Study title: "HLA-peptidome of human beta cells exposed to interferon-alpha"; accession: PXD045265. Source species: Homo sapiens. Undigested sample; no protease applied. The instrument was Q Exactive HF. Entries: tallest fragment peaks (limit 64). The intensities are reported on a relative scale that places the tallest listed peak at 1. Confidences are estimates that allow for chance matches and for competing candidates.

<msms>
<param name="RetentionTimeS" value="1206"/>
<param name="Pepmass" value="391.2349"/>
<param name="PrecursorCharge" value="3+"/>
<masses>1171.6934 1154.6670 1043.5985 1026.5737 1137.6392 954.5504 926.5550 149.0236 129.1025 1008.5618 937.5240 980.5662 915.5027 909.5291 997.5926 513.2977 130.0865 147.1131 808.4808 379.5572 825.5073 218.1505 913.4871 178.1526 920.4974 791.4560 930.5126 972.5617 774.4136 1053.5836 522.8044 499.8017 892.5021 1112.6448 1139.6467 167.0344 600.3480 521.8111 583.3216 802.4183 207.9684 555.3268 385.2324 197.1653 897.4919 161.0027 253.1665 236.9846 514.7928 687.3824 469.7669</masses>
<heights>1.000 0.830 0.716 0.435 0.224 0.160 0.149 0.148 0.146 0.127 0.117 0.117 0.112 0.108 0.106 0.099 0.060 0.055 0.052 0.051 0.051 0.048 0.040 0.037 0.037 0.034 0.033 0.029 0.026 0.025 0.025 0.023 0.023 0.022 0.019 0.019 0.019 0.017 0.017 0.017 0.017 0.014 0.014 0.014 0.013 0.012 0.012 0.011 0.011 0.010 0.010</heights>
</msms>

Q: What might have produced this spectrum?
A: KIRSSPREAK
Conf.: confident, 99%
Alternative assignments: none

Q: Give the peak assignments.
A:
m/z 129.1025: y1-H2O
m/z 130.0865: y1-NH3
m/z 147.1131: y1
m/z 218.1505: y2
m/z 385.2324: precursor-H2O+++
m/z 513.2977: b9++
m/z 555.3268: b5-NH3
m/z 583.3216: y5-NH3
m/z 600.3480: y5
m/z 687.3824: y6
m/z 774.4136: y7
m/z 808.4808: b7-NH3
m/z 825.5073: b7
m/z 913.4871: y8-NH3
m/z 926.5550: a8
m/z 930.5126: y8
m/z 937.5240: b8-NH3
m/z 954.5504: b8
m/z 1008.5618: b9-NH3
m/z 1026.5737: y9-NH3
m/z 1043.5985: y9
m/z 1171.6934: precursor

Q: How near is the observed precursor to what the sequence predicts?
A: Error -0.4 ppm vs. calculated m/z 391.2350.

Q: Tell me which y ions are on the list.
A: y1, y2, y5, y6, y7, y8 and y9.

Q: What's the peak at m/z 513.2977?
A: The ion observed at m/z 513.2977 is b9++. It represents the first 9 residues (KIRSSPREA), charge 2+.

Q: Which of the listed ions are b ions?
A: b7, b8 and b9.